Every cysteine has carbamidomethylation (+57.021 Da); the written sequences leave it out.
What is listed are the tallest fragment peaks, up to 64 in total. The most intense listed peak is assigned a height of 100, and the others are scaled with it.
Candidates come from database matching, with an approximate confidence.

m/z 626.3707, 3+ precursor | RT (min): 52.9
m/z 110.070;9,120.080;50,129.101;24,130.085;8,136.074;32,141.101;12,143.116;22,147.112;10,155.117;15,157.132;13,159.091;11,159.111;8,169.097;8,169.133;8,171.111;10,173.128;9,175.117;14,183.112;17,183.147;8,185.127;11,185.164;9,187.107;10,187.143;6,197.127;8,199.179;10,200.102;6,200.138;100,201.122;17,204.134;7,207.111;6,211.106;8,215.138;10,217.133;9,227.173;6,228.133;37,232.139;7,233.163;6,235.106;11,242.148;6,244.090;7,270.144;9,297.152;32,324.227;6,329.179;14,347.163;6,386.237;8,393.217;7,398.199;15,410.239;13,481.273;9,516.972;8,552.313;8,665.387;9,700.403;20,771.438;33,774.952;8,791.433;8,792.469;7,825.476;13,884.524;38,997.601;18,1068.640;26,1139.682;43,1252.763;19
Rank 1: NITPAQIAAILASARPAKA [near certain, 99%]
Calculated monoisotopic mass: 1876.0894 Da; Explained intensity: 61%; Cleavages seen: 10 of 18; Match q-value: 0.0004
Peak assignments:
ion	m/z
y4+	386.237
y7+	700.403
y8+	771.438
y9+	884.524
y10+	997.601
y11+	1068.640
y12+	1139.682
y13+	1252.763
y16++	774.952
y16+++	516.972
y17++	825.476
b2+	228.133
b3+	329.179
y2-NH3+	201.122
b2-NH3+	211.106
b8-H2O+	791.433
a2+	200.138
PA-CO internal	141.101
IA-CO internal	157.132
PA internal	169.097
IA internal	185.127
IT-CO internal	187.143
IT-H2O internal	197.127
IL-CO internal	199.179
AQ internal	200.102
IT internal	215.138
IL internal	227.173
QI internal	242.148
TPA internal	270.144
PAQ internal	297.152
TPAQ internal	398.199
PAQI internal	410.239
PAQIA internal	481.273

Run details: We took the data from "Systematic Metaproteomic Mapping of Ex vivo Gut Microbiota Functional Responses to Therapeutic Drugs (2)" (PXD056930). Enzymatic digestion was performed using trypsin. Instrument used: Orbitrap Exploris 480. Fragmentation used: HCD.